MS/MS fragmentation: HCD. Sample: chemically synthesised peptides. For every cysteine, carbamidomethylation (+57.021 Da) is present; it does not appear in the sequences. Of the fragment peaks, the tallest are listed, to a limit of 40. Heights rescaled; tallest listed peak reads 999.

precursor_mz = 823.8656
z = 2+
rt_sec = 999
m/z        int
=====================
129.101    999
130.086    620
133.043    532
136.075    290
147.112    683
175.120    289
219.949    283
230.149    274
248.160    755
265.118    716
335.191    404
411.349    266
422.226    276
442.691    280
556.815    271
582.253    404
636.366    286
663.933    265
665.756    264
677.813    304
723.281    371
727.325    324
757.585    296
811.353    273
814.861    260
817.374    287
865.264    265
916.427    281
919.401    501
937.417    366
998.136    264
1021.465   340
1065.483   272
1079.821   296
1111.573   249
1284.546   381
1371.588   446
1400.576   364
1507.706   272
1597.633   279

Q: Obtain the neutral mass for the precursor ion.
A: A neutral mass of 1645.717 Da follows from (m/z − 1.00728) × 2.

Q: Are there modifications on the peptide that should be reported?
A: Nope.

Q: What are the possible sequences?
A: EYCNRLTQCSSTK
Match confidence: 0.99

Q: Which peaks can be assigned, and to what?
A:
129.101	y1-H2O
130.086	y1-NH3
133.043	imm(C(cam))
136.075	imm(Y)
147.112	y1
230.149	y2-H2O
248.160	y2
265.118	a2
335.191	y3
422.226	y4
582.253	y5
677.813	y11^2
723.281	b5
811.353	y7
814.861	precursor-H2O^2
919.401	b7-H2O
937.417	b7
1065.483	b8

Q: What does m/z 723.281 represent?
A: At m/z 723.281 the ion is b5, which denotes the first 5 residues (EYCNR), charge 1+.

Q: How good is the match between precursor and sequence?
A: The error is -1.3 ppm relative to the theoretical m/z of 823.8667.

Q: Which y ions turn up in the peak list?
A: y1, y2, y3, y4, y5, y7 and y11.